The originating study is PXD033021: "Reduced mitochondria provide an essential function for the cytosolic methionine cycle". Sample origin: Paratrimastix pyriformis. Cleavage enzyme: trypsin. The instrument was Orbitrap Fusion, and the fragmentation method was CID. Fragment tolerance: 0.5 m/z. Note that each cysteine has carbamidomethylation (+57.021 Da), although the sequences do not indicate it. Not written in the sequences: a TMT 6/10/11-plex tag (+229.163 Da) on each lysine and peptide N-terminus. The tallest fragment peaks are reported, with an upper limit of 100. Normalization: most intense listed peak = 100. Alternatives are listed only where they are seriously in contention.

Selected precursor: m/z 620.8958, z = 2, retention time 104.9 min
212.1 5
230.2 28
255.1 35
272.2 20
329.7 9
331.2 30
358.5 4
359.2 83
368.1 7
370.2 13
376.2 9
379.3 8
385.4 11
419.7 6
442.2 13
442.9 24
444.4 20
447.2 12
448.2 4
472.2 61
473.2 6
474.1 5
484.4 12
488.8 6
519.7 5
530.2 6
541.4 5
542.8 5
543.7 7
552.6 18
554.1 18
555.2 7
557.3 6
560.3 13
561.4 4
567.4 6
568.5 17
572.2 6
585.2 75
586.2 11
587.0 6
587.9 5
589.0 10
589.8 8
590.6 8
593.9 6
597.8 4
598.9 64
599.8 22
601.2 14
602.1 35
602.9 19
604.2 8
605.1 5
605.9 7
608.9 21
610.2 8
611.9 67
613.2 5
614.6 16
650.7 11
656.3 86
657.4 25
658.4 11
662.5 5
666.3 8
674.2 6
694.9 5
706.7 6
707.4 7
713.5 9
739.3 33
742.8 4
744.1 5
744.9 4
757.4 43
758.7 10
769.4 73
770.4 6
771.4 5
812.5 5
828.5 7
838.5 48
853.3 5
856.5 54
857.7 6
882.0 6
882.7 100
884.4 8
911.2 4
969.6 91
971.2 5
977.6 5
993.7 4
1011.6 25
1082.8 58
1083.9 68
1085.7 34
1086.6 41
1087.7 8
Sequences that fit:
- EIIATVLPR: 0.99
Mods: only the fixed ones
Chemical formula: C54[13C]4H102N13[15N]O15
Explained intensity: 49%
Cleavages seen: 6 of 8
Source protein: CYRIA/CYRIB Rac1 binding domain-containing protein (PAPYR_10891, A0ABQ8UC67)
Protein positions: 1110-1118
Species: Paratrimastix pyriformis
Peak labels: 255.1 (y2-NH3), 272.2 (y2), 331.2 (a1), 359.2 (b1), 368.1 (y3-NH3), 385.4 (y7++ or y3), 472.2 (b2), 473.2 (b2 iso1), 557.3 (a3), 585.2 (y5 or b3), 611.9 (parent-H2O++), 656.3 (y6), 657.4 (y6 iso1), 757.4 (b5), 769.4 (y7), 770.4 (y7 iso1), 838.5 (b6-H2O), 856.5 (b6), 857.7 (b6 iso1), 882.7 (y8), 969.6 (b7)